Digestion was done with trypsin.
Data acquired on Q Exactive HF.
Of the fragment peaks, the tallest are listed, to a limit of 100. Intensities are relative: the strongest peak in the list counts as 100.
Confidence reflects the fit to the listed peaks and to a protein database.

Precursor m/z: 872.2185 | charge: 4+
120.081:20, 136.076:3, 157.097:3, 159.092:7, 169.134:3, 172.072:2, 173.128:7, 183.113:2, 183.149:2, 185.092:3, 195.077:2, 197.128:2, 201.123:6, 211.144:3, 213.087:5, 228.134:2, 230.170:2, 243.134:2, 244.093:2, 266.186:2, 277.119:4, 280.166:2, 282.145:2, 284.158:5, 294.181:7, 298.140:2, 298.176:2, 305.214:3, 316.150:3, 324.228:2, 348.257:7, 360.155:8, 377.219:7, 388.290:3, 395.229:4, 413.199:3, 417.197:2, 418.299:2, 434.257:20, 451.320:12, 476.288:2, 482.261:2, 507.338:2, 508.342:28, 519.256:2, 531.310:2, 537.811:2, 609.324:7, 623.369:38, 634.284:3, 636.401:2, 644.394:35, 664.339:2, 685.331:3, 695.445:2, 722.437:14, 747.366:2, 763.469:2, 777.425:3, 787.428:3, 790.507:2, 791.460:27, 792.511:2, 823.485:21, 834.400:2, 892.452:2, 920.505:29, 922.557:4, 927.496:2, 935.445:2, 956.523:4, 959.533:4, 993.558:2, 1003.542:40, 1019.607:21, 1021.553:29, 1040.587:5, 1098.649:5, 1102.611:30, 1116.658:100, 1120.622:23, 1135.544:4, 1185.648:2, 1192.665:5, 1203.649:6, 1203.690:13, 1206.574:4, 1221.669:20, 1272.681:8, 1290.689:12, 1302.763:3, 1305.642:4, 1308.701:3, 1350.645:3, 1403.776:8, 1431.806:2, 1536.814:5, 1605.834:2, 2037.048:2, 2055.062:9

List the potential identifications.
(tmtpro)-EPLFETVTSLDSFGNLEVSPPVTVN(deam)GK(tmtpro)
Match probability: 99%

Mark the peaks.
1116.66 [y8]; 1003.54 [b6-H2O]; 623.37 [y3]; 644.39 [b3]; 1102.61 [b7-H2O]; 920.51 [b5]; 1021.55 [b6]; 508.34 [y2]; 791.46 [b4]; 1120.62 [b7]; 823.49 [y5]; 1019.61 [y7]; 1221.67 [b8]; 120.08 [imm(F)]; 434.26 [b1]; 722.44 [y4]; 1203.69 [y9]; 451.32 [y1]; 1290.69 [b9-H2O]; 2055.06 [b16]; 1403.78 [b10-H2O]; 609.32 [internal PPVTVN(deam)]; 294.18 [internal PPV]; 173.13 [internal TV-CO]; 1203.65 [b8-H2O]; 201.12 [internal TV]; 1098.65 [y8-H2O]; 284.16 [internal VSP]; 1536.81 [b11]; 395.23 [internal PPVT]; 922.56 [y6]; 277.12 [internal FE]; 185.09 [internal SP]; 211.14 [internal PL]; 157.10 [internal SP-CO]; 305.21 [tag ion]; 316.15 [internal SLD]; 1302.76 [y10]; 1308.70 [b9]; 169.13 [internal PV-CO]; 197.13 [internal PV]; 763.47 [a4]; 1431.81 [y11]; 183.15 [internal PL-CO]; 282.15 [internal SPP]; 531.31 [b2]; 417.20 [internal TSLD]; 243.13 [internal LE]; 280.17 [internal PVT-H2O]; 993.56 [a6]; 183.11 [internal TV-H2O]; 228.13 [internal NL]; 1605.83 [b12-H2O]; 2037.05 [b16-H2O]; 298.14 [internal SLD-H2O]; 298.18 [internal PVT]; 172.07 [internal GN]

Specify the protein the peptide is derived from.
Protein-arginine deiminase type-2 (Padi2, P20717), residues 396 to 422.